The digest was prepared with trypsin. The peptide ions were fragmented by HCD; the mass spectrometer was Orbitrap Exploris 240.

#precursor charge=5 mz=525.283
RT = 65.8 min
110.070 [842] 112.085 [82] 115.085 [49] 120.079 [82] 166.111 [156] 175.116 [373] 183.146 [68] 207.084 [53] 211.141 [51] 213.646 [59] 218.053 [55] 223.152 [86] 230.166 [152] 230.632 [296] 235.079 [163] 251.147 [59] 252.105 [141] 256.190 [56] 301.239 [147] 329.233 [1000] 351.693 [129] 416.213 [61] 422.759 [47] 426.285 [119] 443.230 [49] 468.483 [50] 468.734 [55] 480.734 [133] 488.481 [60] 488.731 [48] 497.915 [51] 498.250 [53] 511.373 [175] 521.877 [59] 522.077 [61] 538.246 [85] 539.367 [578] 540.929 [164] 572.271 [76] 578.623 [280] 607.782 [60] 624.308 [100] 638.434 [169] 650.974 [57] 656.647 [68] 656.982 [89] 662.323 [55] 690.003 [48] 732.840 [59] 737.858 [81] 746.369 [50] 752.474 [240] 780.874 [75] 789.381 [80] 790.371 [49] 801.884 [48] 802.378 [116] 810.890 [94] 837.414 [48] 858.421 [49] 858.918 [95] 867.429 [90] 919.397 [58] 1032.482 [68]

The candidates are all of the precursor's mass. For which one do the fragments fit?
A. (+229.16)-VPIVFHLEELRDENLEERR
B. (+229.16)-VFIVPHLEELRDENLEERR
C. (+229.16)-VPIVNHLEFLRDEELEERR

It's C: (+229.16)-VPIVNHLEFLRDEELEERR.

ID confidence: confident, 99%
Peak identities: y1 +R (175.116); y2++ +R (166.111); y3++ +E (230.632); y5++ +LE (351.693); y6++ +E (416.213); y7++ +E (480.734); y8++ +D (538.246); y11++ +FLR (746.369); y11+++ (497.915); y12++ +E (810.890); y12+++ (540.929); y13++ +L (867.429); y13+++ (578.623); y14+++ +H (624.308); y15+++ +N (662.323); b1 +(+229.16)-V (329.233); b2 +P (426.285); b3 +I (539.367); b4 +V (638.434); b5 +N (752.474); y3-NH3 (443.230); y4-NH3 (572.271); y9-NH3++ (607.782); y11-NH3++ (737.858); y12-H2O++ (801.884); y12-NH3++ (802.378); y13-H2O++ (858.421); y13-NH3++ (858.918); a1 (301.239); a3 (511.373); precursor-NH3^5 (521.877); internal PI-CO (183.146); internal PI (211.141); internal HL-CO (223.152); internal HL (251.147); internal NH (252.105); Imm-H (110.070); Imm-R-NH3 (112.085); Imm-F (120.079); tag ion (230.166); y11+++ M+1 (498.250); precursor-NH3^5 M+1 (522.077)